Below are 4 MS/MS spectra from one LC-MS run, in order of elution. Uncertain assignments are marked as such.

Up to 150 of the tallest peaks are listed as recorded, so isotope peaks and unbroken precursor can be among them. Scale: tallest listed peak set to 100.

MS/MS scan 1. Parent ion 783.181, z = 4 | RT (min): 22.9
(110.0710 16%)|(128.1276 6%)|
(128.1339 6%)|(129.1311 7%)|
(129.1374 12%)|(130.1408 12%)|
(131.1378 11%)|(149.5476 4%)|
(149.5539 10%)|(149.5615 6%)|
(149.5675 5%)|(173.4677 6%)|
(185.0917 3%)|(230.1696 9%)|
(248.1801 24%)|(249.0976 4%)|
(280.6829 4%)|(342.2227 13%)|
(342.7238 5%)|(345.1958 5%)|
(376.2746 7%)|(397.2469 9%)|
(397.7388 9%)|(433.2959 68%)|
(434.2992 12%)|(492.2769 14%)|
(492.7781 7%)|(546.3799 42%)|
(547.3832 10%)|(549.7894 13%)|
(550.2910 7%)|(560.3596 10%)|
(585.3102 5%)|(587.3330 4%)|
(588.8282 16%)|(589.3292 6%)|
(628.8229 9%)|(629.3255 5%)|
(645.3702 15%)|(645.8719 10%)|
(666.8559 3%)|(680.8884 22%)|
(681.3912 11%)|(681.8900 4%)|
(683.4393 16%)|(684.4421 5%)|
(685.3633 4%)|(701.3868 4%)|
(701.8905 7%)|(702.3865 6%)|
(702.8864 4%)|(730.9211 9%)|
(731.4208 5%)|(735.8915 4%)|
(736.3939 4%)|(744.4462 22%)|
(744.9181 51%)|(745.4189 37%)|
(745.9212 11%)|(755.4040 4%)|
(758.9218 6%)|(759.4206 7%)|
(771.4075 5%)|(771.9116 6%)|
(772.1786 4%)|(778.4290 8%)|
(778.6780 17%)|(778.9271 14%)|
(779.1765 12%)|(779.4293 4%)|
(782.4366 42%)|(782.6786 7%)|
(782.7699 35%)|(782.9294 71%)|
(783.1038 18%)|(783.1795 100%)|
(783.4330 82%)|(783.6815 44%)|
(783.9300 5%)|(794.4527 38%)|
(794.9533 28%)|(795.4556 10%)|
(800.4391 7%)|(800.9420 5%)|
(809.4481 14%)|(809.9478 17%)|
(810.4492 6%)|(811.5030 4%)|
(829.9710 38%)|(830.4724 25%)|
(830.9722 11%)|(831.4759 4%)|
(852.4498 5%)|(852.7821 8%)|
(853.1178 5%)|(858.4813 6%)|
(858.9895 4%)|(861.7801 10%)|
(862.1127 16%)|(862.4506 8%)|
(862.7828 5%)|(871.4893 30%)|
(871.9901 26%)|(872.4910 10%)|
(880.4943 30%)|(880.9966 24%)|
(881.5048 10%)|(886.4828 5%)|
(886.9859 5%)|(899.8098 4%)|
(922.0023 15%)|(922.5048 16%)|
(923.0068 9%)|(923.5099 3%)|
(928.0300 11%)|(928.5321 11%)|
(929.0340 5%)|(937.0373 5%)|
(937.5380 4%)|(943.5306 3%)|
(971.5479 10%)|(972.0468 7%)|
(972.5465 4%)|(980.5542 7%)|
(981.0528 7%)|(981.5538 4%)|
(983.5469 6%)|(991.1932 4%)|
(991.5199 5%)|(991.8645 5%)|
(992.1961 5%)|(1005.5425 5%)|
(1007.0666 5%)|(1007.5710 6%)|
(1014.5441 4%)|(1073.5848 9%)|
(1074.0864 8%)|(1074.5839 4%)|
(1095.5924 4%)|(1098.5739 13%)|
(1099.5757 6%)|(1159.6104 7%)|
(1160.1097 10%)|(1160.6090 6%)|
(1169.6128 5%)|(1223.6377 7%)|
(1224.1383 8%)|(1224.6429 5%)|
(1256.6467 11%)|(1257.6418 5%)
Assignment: [TMT6plex]-QEFK[TMT6plex]PEDALTPGAPSLAATPSPSK[TMT6plex] picked at isotope +3 (good)
Mods: a TMT 6/10/11-plex tag on the N-terminus, a TMT 6/10/11-plex tag on K4 and a TMT 6/10/11-plex tag on K24
Calculated mass: 3125.7217 Da
Backbone bonds with an ion: 8 of 23
Protein: Putative sequence-specific DNA binding protein (CTHT_0069620, G0SHD3)
Taxon: Chaetomium thermophilum
What each peak is:
y1	376.2746
y3	560.3596
y3²⁺	280.6829
y5	744.4462
b7²⁺	666.8559
b9²⁺	758.9218
b10²⁺	809.4481
b12²⁺	886.4828
b13²⁺	922.0023
b10-H2O²⁺	800.4391
b15-NH3²⁺	1005.5425
prec⁴⁺	782.4366
intact tag	230.1696
reporter ion	128.1276
reporter ion	128.1339
reporter ion	129.1311
reporter ion	129.1374
reporter ion	130.1408
reporter ion	131.1378
b9²⁺ iso1	759.4206
b10-H2O²⁺ iso1	800.9420
b10²⁺ iso1	809.9478
b10²⁺ iso2	810.4492
b12²⁺ iso1	886.9859
b13²⁺ iso1	922.5048
b13²⁺ iso2	923.0068
b13²⁺ iso3	923.5099

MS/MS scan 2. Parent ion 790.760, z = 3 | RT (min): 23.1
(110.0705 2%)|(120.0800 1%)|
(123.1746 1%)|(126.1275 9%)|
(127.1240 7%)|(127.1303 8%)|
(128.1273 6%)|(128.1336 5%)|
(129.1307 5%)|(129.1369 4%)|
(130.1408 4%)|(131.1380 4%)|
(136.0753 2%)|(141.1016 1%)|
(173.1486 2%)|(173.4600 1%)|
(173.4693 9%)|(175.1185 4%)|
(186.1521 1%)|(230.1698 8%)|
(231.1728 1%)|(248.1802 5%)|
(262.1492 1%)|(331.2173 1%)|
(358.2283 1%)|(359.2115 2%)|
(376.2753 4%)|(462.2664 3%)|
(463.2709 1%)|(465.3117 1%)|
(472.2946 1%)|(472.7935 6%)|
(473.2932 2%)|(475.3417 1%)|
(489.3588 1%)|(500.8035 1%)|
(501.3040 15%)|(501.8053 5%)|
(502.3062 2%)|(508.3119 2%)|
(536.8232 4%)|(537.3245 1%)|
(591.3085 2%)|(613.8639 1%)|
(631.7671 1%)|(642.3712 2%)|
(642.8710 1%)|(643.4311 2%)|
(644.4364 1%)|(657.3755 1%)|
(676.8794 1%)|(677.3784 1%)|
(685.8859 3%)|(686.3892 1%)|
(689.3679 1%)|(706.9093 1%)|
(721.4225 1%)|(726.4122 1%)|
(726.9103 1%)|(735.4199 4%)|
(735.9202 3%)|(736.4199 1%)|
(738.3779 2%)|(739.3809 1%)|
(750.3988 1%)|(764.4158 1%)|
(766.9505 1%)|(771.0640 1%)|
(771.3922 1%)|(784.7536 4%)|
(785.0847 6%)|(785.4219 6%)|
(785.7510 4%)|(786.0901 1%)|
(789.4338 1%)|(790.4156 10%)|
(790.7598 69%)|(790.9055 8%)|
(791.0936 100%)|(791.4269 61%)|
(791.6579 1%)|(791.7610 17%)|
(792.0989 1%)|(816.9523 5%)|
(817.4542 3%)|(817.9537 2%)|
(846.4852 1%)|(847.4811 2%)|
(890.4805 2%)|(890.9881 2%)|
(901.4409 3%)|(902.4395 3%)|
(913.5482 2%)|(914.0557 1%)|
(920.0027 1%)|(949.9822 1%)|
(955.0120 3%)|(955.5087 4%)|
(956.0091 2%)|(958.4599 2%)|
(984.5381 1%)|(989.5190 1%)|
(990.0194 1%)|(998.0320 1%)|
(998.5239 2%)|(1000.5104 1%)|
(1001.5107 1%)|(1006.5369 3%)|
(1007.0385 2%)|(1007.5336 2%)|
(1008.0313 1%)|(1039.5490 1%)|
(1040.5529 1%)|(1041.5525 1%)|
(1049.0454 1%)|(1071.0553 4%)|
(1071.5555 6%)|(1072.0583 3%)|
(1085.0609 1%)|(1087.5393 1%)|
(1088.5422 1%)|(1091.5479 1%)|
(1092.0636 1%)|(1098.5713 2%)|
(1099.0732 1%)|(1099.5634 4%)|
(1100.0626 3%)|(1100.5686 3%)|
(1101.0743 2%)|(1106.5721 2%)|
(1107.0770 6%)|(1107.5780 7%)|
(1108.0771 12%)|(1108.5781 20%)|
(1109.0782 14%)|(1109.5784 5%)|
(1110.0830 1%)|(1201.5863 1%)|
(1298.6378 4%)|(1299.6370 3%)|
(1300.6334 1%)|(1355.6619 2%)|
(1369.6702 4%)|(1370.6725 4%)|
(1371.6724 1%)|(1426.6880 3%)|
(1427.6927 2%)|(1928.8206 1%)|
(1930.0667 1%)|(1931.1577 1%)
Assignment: [TMT6plex]-ELK[TMT6plex]D[Carbamidomethyl]APNSVYFESLSR (fair)
What each peak is:
y1	175.1185
y2	262.1492
y4	462.2664
y5	591.3085
y6	738.3779
y7	901.4409
y8	1000.5104
y9	1087.5393
y10	1201.5863
y11	1298.6378
y12	1369.6702
y15²⁺	1006.5369
b1	359.2115
b2	472.2946
b4²⁺	501.3040
b5²⁺	536.8232
b7²⁺	642.3712
b8²⁺	685.8859
b9²⁺	735.4199
b10²⁺	816.9523
b11²⁺	890.4805
b12²⁺	955.0120
b13²⁺	998.5239
b15²⁺	1098.5713
b8-H2O²⁺	676.8794
b8-NH3²⁺	677.3784
b9-H2O²⁺	726.4122
b13-H2O²⁺	989.5190
b13-NH3²⁺	990.0194
a1	331.2173
prec-H2O³⁺	784.7536
prec³⁺	790.7598
immonium F	120.0800
immonium Y	136.0753
intact tag	230.1698
reporter ion	126.1275
reporter ion	127.1240
reporter ion	127.1303
reporter ion	128.1273
reporter ion	128.1336
reporter ion	129.1307
reporter ion	129.1369
reporter ion	130.1408
reporter ion	131.1380
intact tag iso1	231.1728
y4 iso1	463.2709
b4²⁺ iso1	501.8053
b4²⁺ iso2	502.3062
b5²⁺ iso1	537.3245
b7²⁺ iso1	642.8710
b8²⁺ iso1	686.3892
b9-H2O²⁺ iso1	726.9103
b9²⁺ iso1	735.9202
b9²⁺ iso2	736.4199
y6 iso1	739.3809
prec-H2O³⁺ iso1	785.0847
prec-H2O³⁺ iso2	785.4219
prec-H2O³⁺ iso3	785.7510
prec³⁺ iso1	791.0936
prec³⁺ iso2	791.4269
prec³⁺ iso3	791.7610
b10²⁺ iso1	817.4542
b10²⁺ iso2	817.9537
b11²⁺ iso1	890.9881
y7 iso1	902.4395
b12²⁺ iso1	955.5087
b12²⁺ iso2	956.0091
y8 iso1	1001.5107
y15²⁺ iso1	1007.0385
y15²⁺ iso2	1007.5336
y15²⁺ iso3	1008.0313
y9 iso1	1088.5422
b15²⁺ iso1	1099.0732
y11 iso1	1299.6370
y11 iso2	1300.6334
y12 iso1	1370.6725
y12 iso2	1371.6724

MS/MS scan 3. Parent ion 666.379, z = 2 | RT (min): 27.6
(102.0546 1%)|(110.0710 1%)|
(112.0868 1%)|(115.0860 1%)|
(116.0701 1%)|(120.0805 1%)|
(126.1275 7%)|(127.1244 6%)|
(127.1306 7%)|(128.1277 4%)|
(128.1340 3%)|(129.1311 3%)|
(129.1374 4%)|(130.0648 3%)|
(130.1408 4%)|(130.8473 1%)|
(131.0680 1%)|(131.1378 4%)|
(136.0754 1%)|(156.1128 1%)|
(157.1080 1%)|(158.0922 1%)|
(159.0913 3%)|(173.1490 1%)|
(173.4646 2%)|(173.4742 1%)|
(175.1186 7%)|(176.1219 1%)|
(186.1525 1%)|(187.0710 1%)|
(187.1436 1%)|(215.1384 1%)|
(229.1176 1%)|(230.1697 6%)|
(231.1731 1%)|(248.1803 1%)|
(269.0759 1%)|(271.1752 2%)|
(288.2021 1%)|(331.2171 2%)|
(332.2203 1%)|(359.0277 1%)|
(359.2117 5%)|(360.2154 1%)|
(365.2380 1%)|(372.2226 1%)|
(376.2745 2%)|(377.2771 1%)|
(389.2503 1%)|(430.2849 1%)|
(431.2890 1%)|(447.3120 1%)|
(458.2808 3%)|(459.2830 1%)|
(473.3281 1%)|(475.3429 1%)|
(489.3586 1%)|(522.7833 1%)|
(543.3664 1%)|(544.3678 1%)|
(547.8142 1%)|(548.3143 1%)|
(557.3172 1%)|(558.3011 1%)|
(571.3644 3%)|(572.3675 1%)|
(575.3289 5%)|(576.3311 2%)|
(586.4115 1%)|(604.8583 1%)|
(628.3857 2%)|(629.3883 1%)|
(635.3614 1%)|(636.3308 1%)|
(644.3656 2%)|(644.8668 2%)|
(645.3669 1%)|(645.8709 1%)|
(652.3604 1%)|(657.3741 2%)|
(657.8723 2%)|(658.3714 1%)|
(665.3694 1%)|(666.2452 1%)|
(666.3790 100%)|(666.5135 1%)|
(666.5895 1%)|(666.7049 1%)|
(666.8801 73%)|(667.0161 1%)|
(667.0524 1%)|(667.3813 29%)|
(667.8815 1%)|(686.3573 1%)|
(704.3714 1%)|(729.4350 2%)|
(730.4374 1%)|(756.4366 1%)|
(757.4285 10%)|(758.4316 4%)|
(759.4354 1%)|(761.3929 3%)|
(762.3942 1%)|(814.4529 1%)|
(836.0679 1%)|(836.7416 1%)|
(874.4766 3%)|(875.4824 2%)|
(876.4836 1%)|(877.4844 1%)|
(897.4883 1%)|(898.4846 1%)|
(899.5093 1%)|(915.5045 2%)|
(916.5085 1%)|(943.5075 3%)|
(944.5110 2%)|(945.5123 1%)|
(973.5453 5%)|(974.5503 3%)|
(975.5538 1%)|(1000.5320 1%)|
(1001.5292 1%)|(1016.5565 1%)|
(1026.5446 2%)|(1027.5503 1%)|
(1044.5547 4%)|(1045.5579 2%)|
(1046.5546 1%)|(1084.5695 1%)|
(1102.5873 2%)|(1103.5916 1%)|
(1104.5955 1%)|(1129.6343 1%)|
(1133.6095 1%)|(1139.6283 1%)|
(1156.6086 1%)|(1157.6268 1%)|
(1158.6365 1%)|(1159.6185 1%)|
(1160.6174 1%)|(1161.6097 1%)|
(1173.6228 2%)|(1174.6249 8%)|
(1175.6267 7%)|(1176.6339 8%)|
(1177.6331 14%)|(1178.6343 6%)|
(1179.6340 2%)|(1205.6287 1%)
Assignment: [TMT6plex]-EVLGEWTLR (firm)
Mods: a TMT 6/10/11-plex tag on the N-terminus
Calculated mass: 1330.7448 Da
Backbone bonds with an ion: 8 of 8
Protein: Uncharacterized protein (CTHT_0066560, G0SGJ6)
Taxon: Chaetomium thermophilum
Termini: one end was not made by the enzyme
What each peak is:
y1	175.1186
y2	288.2021
y3	389.2503
y4	575.3289
y5	704.3714
y6	761.3929
y7	874.4766
y8	973.5453
b1	359.2117
b2	458.2808
b3	571.3644
b4	628.3857
b5	757.4285
b6	943.5075
b7	1044.5547
y1-H2O	157.1080
y1-NH3	158.0922
y2-NH3	271.1752
y3-NH3	372.2226
y4-H2O	557.3172
y4-NH3	558.3011
y5-H2O	686.3573
b7-H2O	1026.5446
b8-H2O	1139.6283
a1	331.2171
a2	430.2849
a3	543.3664
a5	729.4350
a7	1016.5565
prec-H2O²⁺	657.3741
prec²⁺	666.3790
internal GE	187.0710
internal TL-CO	187.1436
internal TL	215.1384
immonium E	102.0546
immonium R-NH3	112.0868
immonium W	159.0913
intact tag	230.1697
reporter ion	126.1275
reporter ion	127.1244
reporter ion	127.1306
reporter ion	128.1277
reporter ion	128.1340
reporter ion	129.1311
reporter ion	129.1374
reporter ion	130.1408
reporter ion	131.1378
y1 iso1	176.1219
intact tag iso1	231.1731
a1 iso1	332.2203
b1 iso1	360.2154
a2 iso1	431.2890
b2 iso1	459.2830
b3 iso1	572.3675
y4 iso1	576.3311
b4 iso1	629.3883
prec-H2O²⁺ iso1	657.8723
prec-H2O²⁺ iso2	658.3714
a5 iso1	730.4374
b5 iso1	758.4316
b5 iso2	759.4354
y6 iso1	762.3942
y7 iso1	875.4824
y7 iso2	876.4836
y7 iso3	877.4844
b6 iso1	944.5110
b6 iso2	945.5123
y8 iso1	974.5503
y8 iso2	975.5538
b7-H2O iso1	1027.5503
b7 iso1	1045.5579
b7 iso2	1046.5546

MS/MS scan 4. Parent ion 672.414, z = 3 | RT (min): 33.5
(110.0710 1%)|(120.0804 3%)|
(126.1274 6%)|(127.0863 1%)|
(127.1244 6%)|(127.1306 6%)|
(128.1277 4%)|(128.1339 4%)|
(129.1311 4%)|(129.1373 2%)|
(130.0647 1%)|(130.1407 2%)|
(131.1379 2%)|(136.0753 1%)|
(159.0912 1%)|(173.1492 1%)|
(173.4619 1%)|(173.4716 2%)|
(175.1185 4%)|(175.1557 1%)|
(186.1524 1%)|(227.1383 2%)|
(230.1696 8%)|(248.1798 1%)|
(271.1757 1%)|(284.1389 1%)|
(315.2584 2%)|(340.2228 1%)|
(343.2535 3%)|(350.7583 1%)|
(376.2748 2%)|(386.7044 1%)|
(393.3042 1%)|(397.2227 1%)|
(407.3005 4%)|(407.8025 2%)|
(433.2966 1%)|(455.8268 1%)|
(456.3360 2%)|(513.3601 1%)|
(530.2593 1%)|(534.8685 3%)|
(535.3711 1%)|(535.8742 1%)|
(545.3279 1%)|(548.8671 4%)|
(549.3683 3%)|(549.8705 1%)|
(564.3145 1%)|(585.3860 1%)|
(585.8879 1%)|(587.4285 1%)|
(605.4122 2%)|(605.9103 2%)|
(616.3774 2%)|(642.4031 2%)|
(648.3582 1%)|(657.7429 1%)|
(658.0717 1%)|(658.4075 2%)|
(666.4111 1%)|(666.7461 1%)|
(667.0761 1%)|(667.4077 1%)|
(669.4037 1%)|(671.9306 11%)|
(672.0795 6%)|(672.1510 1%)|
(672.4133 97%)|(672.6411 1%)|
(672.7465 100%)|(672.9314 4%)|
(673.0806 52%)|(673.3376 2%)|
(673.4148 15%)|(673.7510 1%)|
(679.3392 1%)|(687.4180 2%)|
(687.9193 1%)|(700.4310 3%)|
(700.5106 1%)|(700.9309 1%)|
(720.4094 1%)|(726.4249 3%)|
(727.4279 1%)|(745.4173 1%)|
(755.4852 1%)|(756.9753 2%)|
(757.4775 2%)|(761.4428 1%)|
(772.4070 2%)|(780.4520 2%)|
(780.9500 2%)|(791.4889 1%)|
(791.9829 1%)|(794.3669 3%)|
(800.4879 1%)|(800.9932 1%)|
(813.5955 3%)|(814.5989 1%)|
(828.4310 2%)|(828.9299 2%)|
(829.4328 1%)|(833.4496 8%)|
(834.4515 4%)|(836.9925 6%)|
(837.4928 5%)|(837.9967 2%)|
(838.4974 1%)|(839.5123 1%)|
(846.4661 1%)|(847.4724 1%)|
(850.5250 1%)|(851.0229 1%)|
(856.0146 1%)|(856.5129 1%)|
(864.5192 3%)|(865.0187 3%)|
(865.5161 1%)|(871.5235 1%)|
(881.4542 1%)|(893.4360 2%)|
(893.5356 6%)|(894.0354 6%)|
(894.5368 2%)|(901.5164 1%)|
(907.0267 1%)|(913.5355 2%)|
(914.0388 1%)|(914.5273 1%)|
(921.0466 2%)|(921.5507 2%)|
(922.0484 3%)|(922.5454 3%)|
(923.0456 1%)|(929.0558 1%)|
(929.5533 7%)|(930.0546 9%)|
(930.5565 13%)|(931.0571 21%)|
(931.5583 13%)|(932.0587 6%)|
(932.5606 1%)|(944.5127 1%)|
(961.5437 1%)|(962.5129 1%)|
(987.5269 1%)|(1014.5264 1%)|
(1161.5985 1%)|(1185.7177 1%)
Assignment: no reliable match

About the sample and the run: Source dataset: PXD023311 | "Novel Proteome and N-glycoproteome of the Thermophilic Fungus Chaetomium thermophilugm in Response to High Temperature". Taxonomy: Thermochaetoides thermophila. Sample details: strain: CGMCC 3.17990; material: mycelium; medium: CCM medium; time: 3 days growth; temperature: 30, 50 and 55 °C mixed in one TMT set; fraction: 3. The digest was prepared with trypsin. Precursors were fragmented using HCD; instrument: Q Exactive Plus.